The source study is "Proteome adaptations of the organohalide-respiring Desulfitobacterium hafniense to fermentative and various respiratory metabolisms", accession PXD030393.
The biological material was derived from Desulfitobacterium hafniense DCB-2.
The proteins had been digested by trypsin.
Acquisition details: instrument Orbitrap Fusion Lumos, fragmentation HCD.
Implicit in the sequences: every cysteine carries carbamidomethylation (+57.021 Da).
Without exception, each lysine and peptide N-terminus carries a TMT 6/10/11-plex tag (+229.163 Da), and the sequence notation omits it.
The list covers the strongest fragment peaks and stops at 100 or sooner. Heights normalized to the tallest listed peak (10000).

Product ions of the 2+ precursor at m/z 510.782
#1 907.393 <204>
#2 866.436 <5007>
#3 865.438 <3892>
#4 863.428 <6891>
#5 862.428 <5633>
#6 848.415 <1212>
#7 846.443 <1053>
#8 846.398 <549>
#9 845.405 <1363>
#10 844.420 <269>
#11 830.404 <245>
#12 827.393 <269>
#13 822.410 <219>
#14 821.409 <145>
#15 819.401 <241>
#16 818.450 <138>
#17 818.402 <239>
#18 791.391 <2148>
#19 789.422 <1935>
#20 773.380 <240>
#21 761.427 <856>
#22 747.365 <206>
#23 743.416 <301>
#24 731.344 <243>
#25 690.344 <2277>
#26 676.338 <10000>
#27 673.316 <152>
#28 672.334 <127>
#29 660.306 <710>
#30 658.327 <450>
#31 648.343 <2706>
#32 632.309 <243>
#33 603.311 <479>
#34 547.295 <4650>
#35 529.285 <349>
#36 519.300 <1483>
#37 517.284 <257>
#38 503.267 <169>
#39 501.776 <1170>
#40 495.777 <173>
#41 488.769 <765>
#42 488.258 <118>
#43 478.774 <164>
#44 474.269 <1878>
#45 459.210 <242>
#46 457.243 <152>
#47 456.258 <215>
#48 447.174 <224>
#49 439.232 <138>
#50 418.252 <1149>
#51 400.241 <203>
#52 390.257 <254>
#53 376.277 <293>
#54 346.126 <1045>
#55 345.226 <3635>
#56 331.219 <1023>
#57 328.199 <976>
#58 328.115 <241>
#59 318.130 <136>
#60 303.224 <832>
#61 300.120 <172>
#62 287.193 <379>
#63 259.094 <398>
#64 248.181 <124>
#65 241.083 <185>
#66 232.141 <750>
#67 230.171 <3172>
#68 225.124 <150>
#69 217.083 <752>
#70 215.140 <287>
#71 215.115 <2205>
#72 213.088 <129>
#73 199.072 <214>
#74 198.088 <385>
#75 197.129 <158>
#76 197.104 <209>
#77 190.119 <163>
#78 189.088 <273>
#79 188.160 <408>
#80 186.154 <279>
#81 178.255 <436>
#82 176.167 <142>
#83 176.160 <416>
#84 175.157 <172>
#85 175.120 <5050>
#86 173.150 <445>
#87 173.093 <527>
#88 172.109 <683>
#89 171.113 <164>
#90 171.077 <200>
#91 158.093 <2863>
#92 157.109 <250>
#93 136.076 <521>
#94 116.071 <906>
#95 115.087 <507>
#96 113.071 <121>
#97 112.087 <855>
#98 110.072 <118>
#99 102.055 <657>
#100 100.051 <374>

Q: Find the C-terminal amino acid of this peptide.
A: Residue: arginine (R).

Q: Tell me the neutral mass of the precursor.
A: 1019.549 Da, which is the difference m/z − 1.00728 multiplied by 2.

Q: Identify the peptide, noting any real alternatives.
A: TSEELGR (0.99)

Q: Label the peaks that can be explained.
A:
102.055 imm E
112.087 imm R-NH3
157.109 y1-H2O
158.093 y1-NH3
171.113 internal-LG
175.120 y1
189.088 internal-SE-CO
199.072 internal-SE-H2O
215.115 y2-NH3
217.083 internal-SE
230.171 tag ion
232.141 y2
241.083 internal-EE-H2O
259.094 internal-EE
303.224 a1
328.115 internal-SEE-H2O
328.199 y3-NH3
331.219 b1
345.226 y3
346.126 internal-SEE
390.257 a2
400.241 b2-H2O
418.252 b2
456.258 y4-H2O
457.243 y4-NH3
459.210 internal-SEEL
474.269 y4
501.776 prec-H2O++
519.300 a3
529.285 b3-H2O
547.295 b3
603.311 y5
648.343 a4
658.327 b4-H2O
672.334 y6-H2O
673.316 y6-NH3
676.338 b4
690.344 y6
761.427 a5
789.422 b5
818.450 a6
846.443 b6

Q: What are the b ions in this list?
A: b1, b2, b3, b4, b5 and b6.

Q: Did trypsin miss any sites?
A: Zero missed sites.

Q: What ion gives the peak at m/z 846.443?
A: m/z 846.443: b6, the first 6 residues (TSEELG), charge 1+.

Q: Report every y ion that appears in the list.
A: y1, y2, y3, y4, y5 and y6.